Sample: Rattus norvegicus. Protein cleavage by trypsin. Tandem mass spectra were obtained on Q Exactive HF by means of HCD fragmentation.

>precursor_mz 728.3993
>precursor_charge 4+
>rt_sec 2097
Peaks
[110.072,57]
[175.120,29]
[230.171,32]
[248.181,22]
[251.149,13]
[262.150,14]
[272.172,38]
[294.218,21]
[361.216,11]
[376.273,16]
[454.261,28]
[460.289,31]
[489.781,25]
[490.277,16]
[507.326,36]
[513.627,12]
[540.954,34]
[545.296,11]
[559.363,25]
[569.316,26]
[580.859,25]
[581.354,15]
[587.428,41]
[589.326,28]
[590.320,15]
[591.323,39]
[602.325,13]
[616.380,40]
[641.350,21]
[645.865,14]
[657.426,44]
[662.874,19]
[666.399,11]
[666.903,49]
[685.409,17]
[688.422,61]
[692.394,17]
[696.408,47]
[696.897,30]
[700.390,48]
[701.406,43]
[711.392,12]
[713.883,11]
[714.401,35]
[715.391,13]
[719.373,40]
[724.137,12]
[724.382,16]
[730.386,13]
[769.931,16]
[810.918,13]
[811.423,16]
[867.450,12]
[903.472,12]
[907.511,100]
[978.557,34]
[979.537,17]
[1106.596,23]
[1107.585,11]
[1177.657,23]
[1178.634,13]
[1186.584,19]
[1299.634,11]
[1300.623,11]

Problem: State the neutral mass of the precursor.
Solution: Computed: 2909.568 Da. Method: (m/z − 1.00728) × 4.

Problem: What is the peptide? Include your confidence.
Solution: [+229.1629]-K[+229.1629]PVTEFATC[+47.9847]HLAQAPNHVVVSR
Probability: 90%

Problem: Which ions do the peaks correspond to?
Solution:
- 110.072: Imm-H
- 175.120: y1
- 230.171: cleaved tag
- 251.149: internal-HL
- 262.150: y2
- 294.218: b1(2+)
- 361.216: y3
- 454.261: y8(2+)
- 460.289: y4
- 489.781: y9(2+)
- 507.326: b5(2+)
- 540.954: b10(3+)
- 545.296: y10-17(2+)
- 559.363: y5
- 580.859: b6(2+)
- 587.428: b1
- 589.326: y11(2+)
- 602.325: b12(3+)
- 616.380: b7(2+)
- 645.865: y12(2+)
- 666.903: b8(2+)
- 696.408: y6
- 714.401: y13(2+)
- 724.137: parent-17(4+)
- 724.382: parent-17(4+) 13C
- 810.918: b10(2+)
- 811.423: b10(2+) 13C
- 907.511: y8
- 978.557: y9
- 1106.596: y10
- 1177.657: y11

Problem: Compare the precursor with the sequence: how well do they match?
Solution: m/z calculated: 728.3970. Resulting error: +3.2 ppm.

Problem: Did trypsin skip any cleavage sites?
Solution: None.